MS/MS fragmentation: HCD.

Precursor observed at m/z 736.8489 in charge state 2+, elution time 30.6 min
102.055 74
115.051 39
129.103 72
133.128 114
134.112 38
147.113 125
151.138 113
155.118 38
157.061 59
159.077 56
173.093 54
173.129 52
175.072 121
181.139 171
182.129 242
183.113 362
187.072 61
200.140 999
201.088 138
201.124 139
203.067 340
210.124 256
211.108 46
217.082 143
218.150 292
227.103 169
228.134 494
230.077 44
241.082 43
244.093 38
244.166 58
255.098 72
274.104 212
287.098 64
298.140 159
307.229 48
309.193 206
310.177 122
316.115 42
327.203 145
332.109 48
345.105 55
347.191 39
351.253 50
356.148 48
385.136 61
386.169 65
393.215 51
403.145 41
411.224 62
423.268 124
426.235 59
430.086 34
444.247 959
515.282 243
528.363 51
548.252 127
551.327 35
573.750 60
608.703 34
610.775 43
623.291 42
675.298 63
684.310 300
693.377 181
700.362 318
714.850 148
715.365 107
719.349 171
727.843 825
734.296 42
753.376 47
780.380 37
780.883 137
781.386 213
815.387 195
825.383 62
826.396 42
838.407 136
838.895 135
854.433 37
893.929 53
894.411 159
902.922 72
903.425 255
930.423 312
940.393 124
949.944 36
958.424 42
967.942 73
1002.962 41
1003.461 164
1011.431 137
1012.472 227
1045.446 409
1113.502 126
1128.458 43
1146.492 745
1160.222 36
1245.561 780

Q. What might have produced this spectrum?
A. QVVTDDDGQAPEAK
Conf.: 99%

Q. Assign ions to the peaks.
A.
- 102.055: imm. E
- 129.103: y1-H2O
- 147.113: y1
- 173.093: int EA-CO
- 200.140: a2
- 201.088: int EA
- 201.124: y2-NH3
- 210.124: b2-H2O
- 211.108: b2-NH3
- 217.082: int TD
- 218.150: y2
- 227.103: int PE
- 228.134: b2
- 298.140: int APE
- 309.193: b3-H2O
- 310.177: b3-NH3
- 327.203: b3
- 332.109: int TDD
- 347.191: y3
- 411.224: b4-NH3
- 426.235: y4-H2O
- 444.247: y4
- 515.282: y5
- 573.750: y11++
- 623.291: y12++
- 700.362: y7
- 727.843: precursor-H2O++
- 815.387: y8
- 930.423: y9
- 940.393: b9-H2O
- 1011.431: b10-H2O
- 1045.446: y10
- 1146.492: y11
- 1245.561: y12

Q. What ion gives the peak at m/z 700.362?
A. The ion y7 accounts for m/z 700.362: the last 7 residues (GQAPEAK), charge 1+.